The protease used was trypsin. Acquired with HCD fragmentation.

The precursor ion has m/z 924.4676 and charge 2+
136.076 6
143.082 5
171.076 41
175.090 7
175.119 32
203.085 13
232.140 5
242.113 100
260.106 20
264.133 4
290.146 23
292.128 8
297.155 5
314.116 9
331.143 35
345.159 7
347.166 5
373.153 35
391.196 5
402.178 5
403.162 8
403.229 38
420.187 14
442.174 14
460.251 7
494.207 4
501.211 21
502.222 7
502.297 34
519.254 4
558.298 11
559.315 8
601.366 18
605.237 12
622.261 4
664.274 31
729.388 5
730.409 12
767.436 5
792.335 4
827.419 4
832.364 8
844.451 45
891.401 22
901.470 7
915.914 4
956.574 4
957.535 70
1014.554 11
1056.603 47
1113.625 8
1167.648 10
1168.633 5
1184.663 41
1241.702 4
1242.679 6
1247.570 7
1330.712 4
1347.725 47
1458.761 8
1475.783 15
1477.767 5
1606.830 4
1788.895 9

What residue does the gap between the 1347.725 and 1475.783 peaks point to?
The difference is 128.058, which corresponds to glutamine (Q), residue mass 128.059.

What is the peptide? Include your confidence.
#1 [Acetyl]-QAMQYQVLNEVVIDR	confident, 99%

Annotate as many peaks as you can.
136.076 Imm-Y | 143.082 a1 | 171.076 b1 | 175.090 int AM-CO | 175.119 y1 | 203.085 int AM | 242.113 b2 | 260.106 int MQ | 264.133 int QY-CO | 290.146 y2 | 292.128 int QY | 331.143 int AMQ | 345.159 a3 | 373.153 b3 | 391.196 int YQV | 403.229 y3 | 420.187 int QYQ | 494.207 int AMQY | 501.211 b4 | 502.297 y4 | 519.254 int QYQV | 601.366 y5 | 664.274 b5 | 729.388 y12-H2O++ | 730.409 y6 | 792.335 b6 | 827.419 y7-NH3 | 844.451 y7 | 891.401 b7 | 957.535 y8 | 1056.603 y9 | 1184.663 y10 | 1247.570 b10 | 1347.725 y11 | 1458.761 y12-NH3 | 1475.783 y12 | 1606.830 y13

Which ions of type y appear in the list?
y1, y2, y3, y4, y5, y6, y7, y8, y9, y10, y11, y12 and y13.

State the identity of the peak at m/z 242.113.
That's b2 at m/z 242.113, in other words the first 2 residues (QA), charge 1+.

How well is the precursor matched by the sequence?
That is an error of -2.2 ppm, since the calculated m/z is 924.4696.

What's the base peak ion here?
m/z: 242.113 | Ion: b2 | Description: the first 2 residues (QA), charge 1+